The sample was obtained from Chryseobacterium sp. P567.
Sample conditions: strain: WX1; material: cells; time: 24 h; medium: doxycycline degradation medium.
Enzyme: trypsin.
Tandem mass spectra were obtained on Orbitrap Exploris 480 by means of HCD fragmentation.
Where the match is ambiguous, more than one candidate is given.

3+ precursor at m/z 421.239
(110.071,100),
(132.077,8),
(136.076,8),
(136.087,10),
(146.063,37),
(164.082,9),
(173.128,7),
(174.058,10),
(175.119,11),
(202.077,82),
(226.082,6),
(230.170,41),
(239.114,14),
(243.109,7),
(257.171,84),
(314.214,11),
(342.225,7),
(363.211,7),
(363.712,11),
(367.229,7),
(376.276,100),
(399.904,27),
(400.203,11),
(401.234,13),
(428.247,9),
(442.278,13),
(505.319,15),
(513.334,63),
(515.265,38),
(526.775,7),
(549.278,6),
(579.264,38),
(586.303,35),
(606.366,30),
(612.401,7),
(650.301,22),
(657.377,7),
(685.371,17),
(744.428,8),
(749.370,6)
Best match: (tmt)-SM(ox)DAVHK(tmt) (fairly confident, 85%)
PTMs: a TMT 6/10/11-plex tag on the N-terminus, oxidation on M2 and a TMT 6/10/11-plex tag on K7 | Elemental formula: C48[13C]8H94N12[15N]2O16S | Monoisotopic mass: 1260.6902 Da | Backbone bonds with an ion: 4 of 6 | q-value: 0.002 | Source protein: tRNA modification GTPase MnmE (mnmE, A0A411DKM1) | Order not fixed by the main ion series: S1-D3
Identified fragments:
- 110.071: imm H
- 376.276: y(1)
- 257.171: y(2)^2
- 513.334: y(2)
- 230.170: whole tag
- 579.264: b(3)
- 515.265: b(3)-CH4SO
- 586.303: b(4)-CH4SO
- 399.904: parent-CH4SO^3
- 650.301: b(4)
- 685.371: b(5)-CH4SO
- 342.225: y(4)^2
- 612.401: y(3)
- 749.370: b(5)